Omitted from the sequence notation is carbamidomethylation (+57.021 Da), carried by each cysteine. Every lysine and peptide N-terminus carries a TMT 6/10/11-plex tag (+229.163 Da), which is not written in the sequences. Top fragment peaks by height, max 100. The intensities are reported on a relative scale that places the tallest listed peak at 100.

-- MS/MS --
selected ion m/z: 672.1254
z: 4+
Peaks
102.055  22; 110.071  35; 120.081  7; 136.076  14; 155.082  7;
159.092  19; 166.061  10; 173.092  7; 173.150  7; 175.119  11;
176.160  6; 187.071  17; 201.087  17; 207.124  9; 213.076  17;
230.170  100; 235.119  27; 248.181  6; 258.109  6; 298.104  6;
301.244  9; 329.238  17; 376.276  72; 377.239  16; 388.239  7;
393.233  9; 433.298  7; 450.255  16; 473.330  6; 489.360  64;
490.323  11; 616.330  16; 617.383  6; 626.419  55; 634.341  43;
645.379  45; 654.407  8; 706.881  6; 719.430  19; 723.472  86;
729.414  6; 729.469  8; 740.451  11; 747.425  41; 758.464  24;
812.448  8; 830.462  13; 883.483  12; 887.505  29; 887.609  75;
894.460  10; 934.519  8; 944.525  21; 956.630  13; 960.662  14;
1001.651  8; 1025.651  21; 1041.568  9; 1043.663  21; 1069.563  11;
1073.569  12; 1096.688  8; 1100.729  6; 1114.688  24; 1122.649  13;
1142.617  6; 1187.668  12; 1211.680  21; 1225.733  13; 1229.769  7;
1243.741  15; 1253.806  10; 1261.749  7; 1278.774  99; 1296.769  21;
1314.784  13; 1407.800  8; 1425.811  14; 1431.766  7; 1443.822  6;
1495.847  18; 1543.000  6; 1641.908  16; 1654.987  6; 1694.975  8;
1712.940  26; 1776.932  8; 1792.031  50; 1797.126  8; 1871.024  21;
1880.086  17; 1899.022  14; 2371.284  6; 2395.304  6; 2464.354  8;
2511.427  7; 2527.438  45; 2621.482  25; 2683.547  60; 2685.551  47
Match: YGPSLM(+15.99)PGGNKEAWPHIK (confidence 99%)
Mods: oxidation on M6; Monoisotopic mass: 2684.4717 Da; Bonds covered: 11 of 17; From protein: 6-phosphogluconate dehydrogenase, decarboxylating (PGD, P52209); Location: 137-154; Order not fixed by the main ion series: P3-S4, G8-A13
Fragment matches: 102.06: imm E | 110.07: imm H | 136.08: imm Y | 159.09: imm W | 230.17: cleaved tag | 376.28: y1 | 393.23: b1 | 450.26: b2 | 489.36: y2 | 616.33: b4-H2O | 626.42: y3 | 634.34: b4 | 719.43: a5 | 723.47: y4 | 729.41: b5-H2O | 747.43: b5 | 812.45: PGGNKE internal | 830.46: b6-CH4SO | 887.51: y12-H2O 2+ | 894.46: b6 | 1641.91: b12-CH4SO | 1694.98: y11 | 1712.94: b13-CH4SO | 1776.93: b13 | 1792.03: y12 | 1899.02: b14-CH4SO

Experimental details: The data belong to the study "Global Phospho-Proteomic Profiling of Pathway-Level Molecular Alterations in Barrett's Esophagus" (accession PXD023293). Sample source (organism): Homo sapiens. The peptides come from proteins digested with trypsin. The spectra were recorded on Q Exactive HF-X. Note that fragments of known charge are reported as if singly charged.